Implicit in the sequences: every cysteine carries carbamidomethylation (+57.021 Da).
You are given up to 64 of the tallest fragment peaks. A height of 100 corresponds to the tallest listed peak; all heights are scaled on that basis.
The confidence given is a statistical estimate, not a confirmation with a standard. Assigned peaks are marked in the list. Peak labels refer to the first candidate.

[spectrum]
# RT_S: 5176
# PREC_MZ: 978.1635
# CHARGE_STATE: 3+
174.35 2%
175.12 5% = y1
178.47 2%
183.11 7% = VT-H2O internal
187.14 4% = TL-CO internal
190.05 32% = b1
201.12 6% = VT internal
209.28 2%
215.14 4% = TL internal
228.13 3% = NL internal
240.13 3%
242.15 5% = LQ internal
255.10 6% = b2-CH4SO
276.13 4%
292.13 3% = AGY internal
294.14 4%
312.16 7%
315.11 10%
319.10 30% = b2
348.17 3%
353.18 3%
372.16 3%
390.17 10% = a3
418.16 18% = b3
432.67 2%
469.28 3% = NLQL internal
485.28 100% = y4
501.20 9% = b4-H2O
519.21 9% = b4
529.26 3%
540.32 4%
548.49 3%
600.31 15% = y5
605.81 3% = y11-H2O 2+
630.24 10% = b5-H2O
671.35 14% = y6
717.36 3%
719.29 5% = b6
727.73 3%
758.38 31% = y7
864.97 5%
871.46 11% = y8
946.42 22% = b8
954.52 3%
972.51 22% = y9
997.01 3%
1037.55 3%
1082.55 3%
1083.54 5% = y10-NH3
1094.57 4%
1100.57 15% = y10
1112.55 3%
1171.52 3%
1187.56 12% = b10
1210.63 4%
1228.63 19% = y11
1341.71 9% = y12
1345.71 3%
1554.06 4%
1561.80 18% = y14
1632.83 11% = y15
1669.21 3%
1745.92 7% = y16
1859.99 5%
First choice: (ac)-M(ox)EVTEANLQLLAGYLQQTLSADPNVR, probability 99%
Mods: acetylation on the N-terminus and oxidation on M1
Matched intensity: 81%
Protein match: Exportin-2 (Cse1, Q9XZU1)
Taxon: Drosophila melanogaster
Precursor neutral mass: 2931.469 Da
Residues whose order the peaks leave open: E5-A6, N7-L8, Q9-L10, G13-Y14, P23-V25

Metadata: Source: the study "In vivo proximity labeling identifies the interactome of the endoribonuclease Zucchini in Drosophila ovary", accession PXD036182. organism=Drosophila melanogaster. Proteins were subjected to digestion with trypsin. Instrument used: Orbitrap Eclipse. Fragmentation used: HCD.